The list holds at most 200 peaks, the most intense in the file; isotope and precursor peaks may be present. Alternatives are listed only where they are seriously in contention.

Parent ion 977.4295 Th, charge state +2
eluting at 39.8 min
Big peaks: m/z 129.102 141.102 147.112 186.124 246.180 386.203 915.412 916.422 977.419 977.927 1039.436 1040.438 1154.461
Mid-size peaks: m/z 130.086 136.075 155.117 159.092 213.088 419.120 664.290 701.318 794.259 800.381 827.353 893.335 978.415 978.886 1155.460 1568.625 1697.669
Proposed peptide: [Carbamidomethyl]-KAEWEVDPDYC[Carbamidomethyl]EEVK
Assignment confidence: medium, 75%
Close rivals: K[Carbamidomethyl]AEWEVDPDYC[Carbamidomethyl]EEVK (very low, 10%)
From protein: Extracellular serine/threonine protein kinase FAM20C (FAM20C, Q8IXL6)
Identified fragments, taking the likeliest candidate: y1-H2O (129.102), y1-NH3 (130.086), immonium Y (136.075), y1 (147.112), immonium W (159.092), b1 (186.124), internal DP (213.088), y2 (246.180), b3 (386.203), internal C[Carbamidomethyl]EE (419.120), y5 (664.290), b5 (701.318), internal PDYC[Carbamidomethyl]EE (794.259), b6 (800.381), y6 (827.353), b7 (915.412), b7 isotope (916.422), prec 2+ (977.419), prec 2+ isotope (977.927), y8 (1039.436), y8 isotope (1040.438), y9 (1154.461), y9 isotope (1155.460), y12 (1568.625), y13 (1697.669)

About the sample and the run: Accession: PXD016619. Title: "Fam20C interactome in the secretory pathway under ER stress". Organism of origin: Homo sapiens. The sample: strain: HepG2; material: cells; genotype: FLAG-tagged Fam20C overexpression; extract: anti-FLAG immunoprecipitation, in-gel digest. Enzymatic digestion was performed using trypsin. Run on Q Exactive, fragmented with HCD.